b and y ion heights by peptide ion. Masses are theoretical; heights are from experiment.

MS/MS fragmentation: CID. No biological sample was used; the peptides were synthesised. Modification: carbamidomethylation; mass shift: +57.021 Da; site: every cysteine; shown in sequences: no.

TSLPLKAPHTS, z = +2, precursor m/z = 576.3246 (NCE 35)
189.087 4 b2
207.098 3 y2
302.171 4 b3
344.156 4 y3
356.224 1 b7++
399.224 1 b4
425.743 81 y8++
441.209 9 y4
473.279 46 b9++
482.285 41 y9++
512.246 16 y5
512.308 16 b5
523.803 100 b10++
525.801 6 y10++
640.341 15 y6
640.403 15 b6
711.440 13 b7
753.425 5 y7
808.493 2 b8
850.478 87 y8
945.552 11 b9
963.562 3 y9
1046.599 1 b10
1050.594 1 y10

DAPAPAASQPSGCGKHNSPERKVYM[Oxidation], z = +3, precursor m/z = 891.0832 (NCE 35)
284.124 6 b3
329.117 2 y2
355.161 11 b4
421.215 1 y6++
428.185 1 y3
452.214 1 b5
513.258 1 y8++
523.251 2 b6
556.280 1 y4
570.279 2 y9++
594.288 4 b7
681.320 2 b8
698.320 1 b15++
702.856 1 y11++
712.381 5 y5
731.367 3 y12++
809.379 8 b9
811.382 2 y13++
823.871 29 b17++
839.893 2 y14++
841.424 1 y6
867.387 1 b18++
906.432 1 b10
915.913 1 b19++
931.935 100 y16++
938.476 3 y7
980.434 1 b20++
993.464 1 b11
995.965 11 y17++
1025.508 3 y8
1050.485 1 b12
1058.485 1 b21++
1122.532 2 b22++
1139.551 2 y9
1159.044 1 y21++
1194.563 30 y22++
1210.516 1 b13
1253.598 2 b24++
1267.537 1 b14
1276.610 2 y10
1278.608 1 y24++
1395.632 1 b15
1404.705 1 y11
1461.727 1 y12
1532.691 1 b16
1646.734 1 b17
1678.779 1 y14
1862.864 1 y16
1990.922 1 y17

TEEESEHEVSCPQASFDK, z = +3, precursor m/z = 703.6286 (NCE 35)
205.108 1 y3++
231.098 5 b2
262.140 1 y2
284.142 1 y5++
348.172 1 y6++
360.140 2 b3
396.698 20 y7++
409.208 2 y3
421.662 1 b7++
476.713 5 y8++
486.183 3 b8++
489.183 1 b4
496.240 6 y4
520.229 4 y9++
535.717 9 b9++
567.277 7 y5
569.763 1 y10++
576.215 1 b5
579.233 4 b10++
634.285 1 y11++
659.249 13 b11++
695.336 6 y6
767.336 2 y13++
771.804 4 b13++
792.389 59 y7
807.323 4 b14++
810.852 13 y14++
842.316 2 b7
850.839 2 b15++
875.373 21 y15++
924.373 1 b16++
939.894 100 y16++
952.419 5 y8
971.359 3 b8
981.887 4 b17++
1004.415 10 y17++
1039.451 13 y9
1070.427 9 b9
1138.520 2 y10
1157.459 5 b10
1267.562 1 y11
1317.490 7 b11
1404.621 1 y12
1533.664 1 y13
1542.601 1 b13
1613.638 1 b14

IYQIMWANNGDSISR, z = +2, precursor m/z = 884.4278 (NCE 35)
262.151 8 y2
277.155 2 b2
375.235 6 y3
405.213 26 b3
462.267 16 y4
467.223 1 y9++
518.297 21 b4
560.263 1 y10++
577.294 10 y5
625.783 2 y11++
634.315 26 y6
649.338 32 b5
682.325 3 y12++
746.354 27 y13++
748.358 27 y7
827.886 10 y14++
835.417 54 b6
862.401 84 y8
906.454 38 b7
933.438 89 y9
1020.497 10 b8
1119.518 100 y10
1134.540 11 b9
1191.562 5 b10
1250.558 50 y11
1306.589 11 b11
1363.642 20 y12
1393.620 3 b12
1491.701 3 y13
1506.705 17 b13
1593.737 5 b14

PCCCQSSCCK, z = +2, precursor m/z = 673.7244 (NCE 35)
258.091 24 b2
307.143 12 y2
321.123 5 y5++
418.121 25 b3
465.167 3 y7++
467.174 19 y3
554.206 36 y4
578.152 25 b4
625.198 61 y9++
641.238 63 y5
706.211 23 b5
769.297 15 y6
793.243 11 b6
880.275 6 b7
929.327 44 y7
1040.305 3 b8
1089.358 100 y8
1249.389 10 y9

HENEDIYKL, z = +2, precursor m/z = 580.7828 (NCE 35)
260.197 21 y2
267.109 12 b2
313.114 1 b5++
326.189 12 y5++
369.656 1 b6++
381.152 2 b3
423.260 13 y3
451.188 1 b7++
510.194 6 b4
515.235 17 b8++
536.344 24 y4
625.221 29 b5
651.371 5 y5
738.305 48 b6
780.414 3 y6
894.457 20 y7
901.369 100 b7
1023.499 11 y8
1029.464 8 b8

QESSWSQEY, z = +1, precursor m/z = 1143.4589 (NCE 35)
345.140 6 b3
432.173 2 b4
439.182 7 y3
526.214 16 y4
618.252 23 b5
705.284 29 b6
712.294 26 y5
799.326 15 y6
833.342 22 b7
886.358 22 y7
962.385 100 b8
1015.400 1 y8

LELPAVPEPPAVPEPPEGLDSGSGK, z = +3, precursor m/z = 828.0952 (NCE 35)
243.134 1 b2
291.166 1 y3
332.169 1 y7++
356.218 1 b3
425.201 1 y9++
435.220 1 y5
453.271 1 b4
473.727 1 y10++
522.254 19 y11++
524.308 1 b5
550.247 1 y6
623.376 34 b6
635.302 56 y13++
663.331 1 y7
684.836 5 y14++
720.352 2 y8
720.354 2 y15++
720.429 2 b7
768.881 2 y16++
817.407 15 y17++
849.395 5 y9
849.472 5 b8
881.928 2 y18++
930.455 100 y19++
946.448 2 y10
946.524 2 b9
979.989 2 y20++
1015.507 1 y21++
1043.500 10 y11
1043.577 10 b10
1064.034 2 y22++
1114.614 3 b11
1172.543 1 y12
1213.683 27 b12
1269.596 10 y13
1368.664 1 y14
1439.701 4 y15
1439.778 4 b14
1536.754 1 y16
1536.831 1 b15

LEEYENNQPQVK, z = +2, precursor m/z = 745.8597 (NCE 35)
243.134 4 b2
246.181 3 y2
357.201 3 y6++
372.177 6 b3
374.240 2 y3
414.222 2 y7++
471.293 100 y4
535.240 6 b4
560.275 2 y9++
599.351 9 y5
624.796 14 y10++
664.282 8 b5
713.394 10 y6
778.325 5 b6
827.437 22 y7
892.368 5 b7
956.480 16 y8
1020.427 43 b8
1117.480 1 b9
1119.543 13 y9
1245.538 4 b10
1248.585 11 y10
1344.607 16 b11

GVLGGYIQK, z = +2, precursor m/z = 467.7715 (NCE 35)
147.113 4 y1
157.097 10 b2
270.181 18 b3
275.171 3 y2
276.163 1 y4++
327.203 8 b4
384.224 3 b5
388.255 3 y3
389.727 100 y7++
439.261 2 y8++
547.287 3 b6
551.319 4 y4
608.340 17 y5
660.372 4 b7
665.362 57 y6
778.446 47 y7
788.430 21 b8

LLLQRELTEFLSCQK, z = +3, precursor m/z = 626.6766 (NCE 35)
218.105 1 y3++
227.175 10 b2
261.621 1 y4++
275.171 2 y2
312.713 1 b5++
318.163 2 y5++
340.259 3 b3
377.235 2 b6++
391.697 6 y6++
433.777 6 b7++
435.202 31 y3
456.218 3 y7++
468.318 2 b4
484.300 12 b8++
506.742 7 y8++
522.234 95 y4
548.822 28 b9++
563.284 3 y9++
635.318 37 y5
705.856 4 y11++
722.414 38 b12++
753.462 7 b6
769.885 18 y12++
782.387 35 y6
802.429 10 b13++
826.427 100 y13++
866.459 31 b14++
866.546 31 b7
882.969 4 y14++
911.429 13 y7
967.594 7 b8
1012.477 10 y8
1096.636 11 b9
1125.561 1 y9
1243.704 5 b10
1254.604 1 y10
1356.789 1 b11
1443.821 1 b12

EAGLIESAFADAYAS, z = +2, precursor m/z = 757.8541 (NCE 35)
258.108 5 b3
340.150 18 y3
371.193 19 b4
411.187 14 y4
484.277 47 b5
526.214 32 y5
597.251 85 y6
613.319 54 b6
700.351 25 b7
744.320 58 y7
771.388 45 b8
815.357 11 y8
902.389 43 y9
918.457 59 b9
989.494 54 b10
1031.432 41 y10
1104.521 25 b11
1144.516 21 y11
1175.558 100 b12
1257.600 2 y12
1314.621 2 y13
1338.621 92 b13
1385.658 1 y14
1409.658 3 b14

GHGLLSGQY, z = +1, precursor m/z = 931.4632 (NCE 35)
310.140 6 y2
365.193 7 b4
367.161 1 y3
454.193 4 y4
478.277 35 b5
565.309 25 b6
567.277 8 y5
622.331 32 b7
680.361 3 y6
737.383 20 y7
750.389 100 b8
874.442 2 y8